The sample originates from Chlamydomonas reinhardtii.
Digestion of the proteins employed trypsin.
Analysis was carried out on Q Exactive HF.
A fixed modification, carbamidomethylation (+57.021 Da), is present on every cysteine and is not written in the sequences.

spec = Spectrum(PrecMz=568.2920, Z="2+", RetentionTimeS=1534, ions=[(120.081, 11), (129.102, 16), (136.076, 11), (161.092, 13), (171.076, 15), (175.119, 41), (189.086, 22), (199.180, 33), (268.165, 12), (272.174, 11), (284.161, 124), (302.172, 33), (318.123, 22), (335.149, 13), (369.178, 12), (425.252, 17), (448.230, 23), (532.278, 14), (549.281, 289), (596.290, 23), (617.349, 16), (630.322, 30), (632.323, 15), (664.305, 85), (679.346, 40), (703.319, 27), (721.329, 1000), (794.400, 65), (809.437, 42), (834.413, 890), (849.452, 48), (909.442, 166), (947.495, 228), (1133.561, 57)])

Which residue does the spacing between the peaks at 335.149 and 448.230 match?
Taking the difference yields 113.081, in agreement with leucine or isoleucine (L/I), residue mass 113.084.

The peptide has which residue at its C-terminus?
Residue: arginine (R).

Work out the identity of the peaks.
175.12 is y1 +R | 335.15 is y2 +C | 448.23 is y3 +L | 549.28 is y4 +T | 664.31 is y5 +D | 721.33 is y6 +G | 834.41 is y7 +I | 947.50 is y8 +I | 189.09 is b2 +ST | 302.17 is b3 +I | 318.12 is y2-NH3 | 703.32 is y6-H2O | 171.08 is b2-H2O | 284.16 is b3-H2O | 161.09 is a2

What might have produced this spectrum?
STIIGDTLCR
Conf.: 0.99